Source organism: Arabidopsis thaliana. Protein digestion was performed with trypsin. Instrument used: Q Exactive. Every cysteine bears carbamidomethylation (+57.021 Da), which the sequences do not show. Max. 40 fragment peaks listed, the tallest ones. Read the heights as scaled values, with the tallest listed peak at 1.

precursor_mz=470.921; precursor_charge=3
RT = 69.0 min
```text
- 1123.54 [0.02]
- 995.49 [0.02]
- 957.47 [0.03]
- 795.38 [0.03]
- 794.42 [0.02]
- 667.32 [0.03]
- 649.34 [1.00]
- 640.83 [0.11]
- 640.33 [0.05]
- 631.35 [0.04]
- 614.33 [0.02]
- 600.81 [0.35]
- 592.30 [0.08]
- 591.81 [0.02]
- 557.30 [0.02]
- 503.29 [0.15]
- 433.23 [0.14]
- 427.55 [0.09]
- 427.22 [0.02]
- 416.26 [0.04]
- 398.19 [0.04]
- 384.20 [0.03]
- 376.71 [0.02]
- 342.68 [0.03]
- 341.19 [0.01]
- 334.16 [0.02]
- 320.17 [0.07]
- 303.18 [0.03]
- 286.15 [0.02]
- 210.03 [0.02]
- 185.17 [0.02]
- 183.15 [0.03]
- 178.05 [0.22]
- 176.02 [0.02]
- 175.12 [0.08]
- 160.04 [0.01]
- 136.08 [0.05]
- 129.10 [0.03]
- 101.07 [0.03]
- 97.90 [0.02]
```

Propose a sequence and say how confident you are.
{"LPSRYYQSLQR": 0.99}

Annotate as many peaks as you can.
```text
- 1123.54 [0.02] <unknown>
- 995.49 [0.02] <b(8)>
- 957.47 [0.03] <y(7)>
- 795.38 [0.03] <int. PSRYYQ>
- 794.42 [0.02] <y(6)>
- 667.32 [0.03] <int. PSRYY>
- 649.34 [1.00] <y(10)^2>
- 640.83 [0.11] <y(10)-17^2>
- 640.33 [0.05] <y(10)-18^2>
- 631.35 [0.04] <y(5)>
- 614.33 [0.02] <y(5)-17>
- 600.81 [0.35] <y(9)^2>
- 592.30 [0.08] <y(9)-17^2>
- 591.81 [0.02] <y(9)-18^2>
- 557.30 [0.02] <y(8)^2>
- 503.29 [0.15] <y(4)>
- 433.23 [0.14] <y(10)^3>
- 427.55 [0.09] <unknown>
- 427.22 [0.02] <unknown>
- 416.26 [0.04] <y(3)>
- 398.19 [0.04] <unknown>
- 384.20 [0.03] <unknown>
- 376.71 [0.02] <unknown>
- 342.68 [0.03] <unknown>
- 341.19 [0.01] <int. PSR>
- 334.16 [0.02] <unknown>
- 320.17 [0.07] <unknown>
- 303.18 [0.03] <y(2)>
- 286.15 [0.02] <y(2)-17>
- 210.03 [0.02] <unknown>
- 185.17 [0.02] <unknown>
- 183.15 [0.03] <a(2)>
- 178.05 [0.22] <unknown>
- 176.02 [0.02] <unknown>
- 175.12 [0.08] <y(1)>
- 160.04 [0.01] <unknown>
- 136.08 [0.05] <Imm-Y>
- 129.10 [0.03] <unknown>
- 101.07 [0.03] <Imm-Q>
- 97.90 [0.02] <unknown>
```